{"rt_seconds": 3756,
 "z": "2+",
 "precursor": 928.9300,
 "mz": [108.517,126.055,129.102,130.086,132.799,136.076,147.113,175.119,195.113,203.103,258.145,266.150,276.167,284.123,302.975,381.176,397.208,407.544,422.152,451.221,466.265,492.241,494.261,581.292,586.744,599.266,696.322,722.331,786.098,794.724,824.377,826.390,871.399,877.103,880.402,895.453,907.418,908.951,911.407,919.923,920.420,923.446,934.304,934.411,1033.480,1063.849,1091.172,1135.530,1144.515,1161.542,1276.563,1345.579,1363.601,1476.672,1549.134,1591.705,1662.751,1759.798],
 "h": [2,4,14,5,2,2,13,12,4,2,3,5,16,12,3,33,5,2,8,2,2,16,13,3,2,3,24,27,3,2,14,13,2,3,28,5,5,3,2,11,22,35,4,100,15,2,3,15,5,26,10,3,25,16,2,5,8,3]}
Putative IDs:
1) PPADLSDQVPDTESETR [99%]
Backbone bonds with an ion: 13 of 16; Observed mass: 1855.845 Da
Peak assignments: y1 at 175.12 | b2 at 195.11 | b3 at 266.15 | y2 at 276.17 | int PAD at 284.12 | b4 at 381.18 | int PADL at 397.21 | a5 at 466.27 | y4 at 492.24 | b5 at 494.26 | b6 at 581.29 | int PADLSD at 599.27 | b7 at 696.32 | y6 at 722.33 | b8 at 824.38 | y16-H2O(2+) at 871.40 | y16(2+) at 880.40 | a9 at 895.45 | p-H2O(2+) at 919.92 | p-NH3(2+) at 920.42 | b9 at 923.45 | y8 at 934.41 | y9 at 1033.48 | b11 at 1135.53 | y10-NH3 at 1144.52 | y10 at 1161.54 | y11 at 1276.56 | y12-H2O at 1345.58 | y12 at 1363.60 | y13 at 1476.67 | y14 at 1591.71 | y15 at 1662.75 | y16 at 1759.80

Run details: Derived from Homo sapiens. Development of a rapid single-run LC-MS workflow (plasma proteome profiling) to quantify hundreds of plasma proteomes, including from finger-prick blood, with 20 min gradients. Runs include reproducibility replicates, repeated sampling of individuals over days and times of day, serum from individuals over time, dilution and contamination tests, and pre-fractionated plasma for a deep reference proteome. Peptides were fragmented with HCD.